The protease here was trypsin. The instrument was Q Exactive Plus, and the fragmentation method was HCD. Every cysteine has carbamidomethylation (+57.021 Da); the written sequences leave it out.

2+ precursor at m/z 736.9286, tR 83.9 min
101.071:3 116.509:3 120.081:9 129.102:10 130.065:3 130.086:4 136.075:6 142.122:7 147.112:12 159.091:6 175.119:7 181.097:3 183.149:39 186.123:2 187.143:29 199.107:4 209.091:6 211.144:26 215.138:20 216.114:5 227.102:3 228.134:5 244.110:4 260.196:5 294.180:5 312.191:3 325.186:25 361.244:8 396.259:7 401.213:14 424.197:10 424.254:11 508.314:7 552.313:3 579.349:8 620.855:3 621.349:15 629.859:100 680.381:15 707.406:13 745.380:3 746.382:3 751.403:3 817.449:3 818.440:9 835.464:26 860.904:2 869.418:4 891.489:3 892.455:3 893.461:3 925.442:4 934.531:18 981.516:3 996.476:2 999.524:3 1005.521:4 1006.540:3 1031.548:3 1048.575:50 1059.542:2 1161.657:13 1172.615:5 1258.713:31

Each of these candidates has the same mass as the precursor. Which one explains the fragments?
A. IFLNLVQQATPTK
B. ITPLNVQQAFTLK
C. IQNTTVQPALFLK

B (ITPLNVQQAFTLK). Tally of matched b and y ions: 2 for A, 15 for B and 3 for C.

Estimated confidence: 99%
Peak annotations:
ion	m/z
y1	147.112
y2	260.196
y3	361.244
y4	508.314
y5	579.349
y6	707.406
y7	835.464
y8	934.531
y9	1048.575
y10	1161.657
y11	1258.713
y11 2+	629.859
y12 2+	680.381
b2	215.138
b3	312.191
y1-H2O	129.102
y1-NH3	130.086
y7-H2O	817.449
y7-NH3	818.440
y9-NH3	1031.548
y11-H2O 2+	620.855
b3-H2O	294.180
a2	187.143
int TP-H2O	181.097
int PL-CO	183.149
int TP	199.107
int PL	211.144
int LN	228.134
int PLN	325.186
int PLNV	424.254
int PLNVQ	552.313
immonium Q	101.071
immonium F	120.081